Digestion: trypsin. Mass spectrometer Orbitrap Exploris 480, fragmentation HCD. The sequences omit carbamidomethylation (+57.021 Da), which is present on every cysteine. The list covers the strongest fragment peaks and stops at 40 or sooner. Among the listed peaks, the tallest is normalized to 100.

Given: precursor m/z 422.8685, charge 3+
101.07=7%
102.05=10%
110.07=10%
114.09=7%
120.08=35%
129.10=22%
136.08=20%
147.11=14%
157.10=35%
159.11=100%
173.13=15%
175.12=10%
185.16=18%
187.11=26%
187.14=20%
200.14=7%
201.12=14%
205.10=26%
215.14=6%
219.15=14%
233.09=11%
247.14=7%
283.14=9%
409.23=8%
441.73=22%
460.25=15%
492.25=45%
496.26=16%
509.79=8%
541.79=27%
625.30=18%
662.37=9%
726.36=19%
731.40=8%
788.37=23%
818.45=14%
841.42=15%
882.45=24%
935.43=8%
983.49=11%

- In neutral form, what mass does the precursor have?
  The m/z less the proton mass (1.00728), all multiplied by 3, is 1265.584 Da.

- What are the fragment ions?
  175.12 [y1] | 409.23 [y3] | 496.26 [y4] | 625.30 [y5] | 788.37 [y6] | 935.43 [y7] | 233.09 [b2] | 205.10 [a2] | 102.05 [imm(E)] | 110.07 [imm(H)] | 120.08 [imm(F)] | 136.08 [imm(Y)]

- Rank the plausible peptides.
  1. TMVFYESPHR (high, 99%)

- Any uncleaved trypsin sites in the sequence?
  No missed cleavages.

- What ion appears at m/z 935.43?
  m/z 935.43 represents y7, namely the last 7 residues (FYESPHR), charge 1+.

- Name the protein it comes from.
  Ribosomal RNA small subunit methyltransferase I (rsmI, Q8A5G6, Bacteroides thetaiotaomicron), residues 154 to 163 (other genes whose proteins hold it: 3).